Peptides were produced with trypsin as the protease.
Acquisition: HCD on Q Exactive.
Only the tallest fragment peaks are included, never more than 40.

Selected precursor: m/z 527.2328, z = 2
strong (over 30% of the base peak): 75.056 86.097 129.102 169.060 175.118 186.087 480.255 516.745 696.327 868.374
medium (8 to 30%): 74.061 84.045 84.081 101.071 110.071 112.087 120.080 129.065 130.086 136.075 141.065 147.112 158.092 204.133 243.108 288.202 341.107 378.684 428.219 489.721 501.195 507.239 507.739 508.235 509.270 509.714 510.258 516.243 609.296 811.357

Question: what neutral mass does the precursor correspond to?
1052.451 Da, i.e. (m/z − 1.00728) × 2.

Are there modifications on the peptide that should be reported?
No, none.

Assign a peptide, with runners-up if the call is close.
GQGDSEGTFR, 0.99

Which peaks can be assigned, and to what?
74.061 imm(T); 84.045 imm(E-H2O); 101.071 imm(Q); 112.087 imm(R-NH3); 120.080 imm(F); 158.092 a2; 169.060 b2-NH3; 175.118 y1; 186.087 b2; 243.108 b3; 341.107 b4-NH3; 480.255 y4; 609.296 y5; 696.327 y6; 811.357 y7; 868.374 y8

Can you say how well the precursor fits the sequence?
Error -1.2 ppm vs. calculated m/z 527.2334.

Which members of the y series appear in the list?
y1, y4, y5, y6, y7 and y8.

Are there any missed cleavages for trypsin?
No.

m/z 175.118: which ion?
m/z 175.118 is assigned as y1, that is, the last residue (R), charge 1+.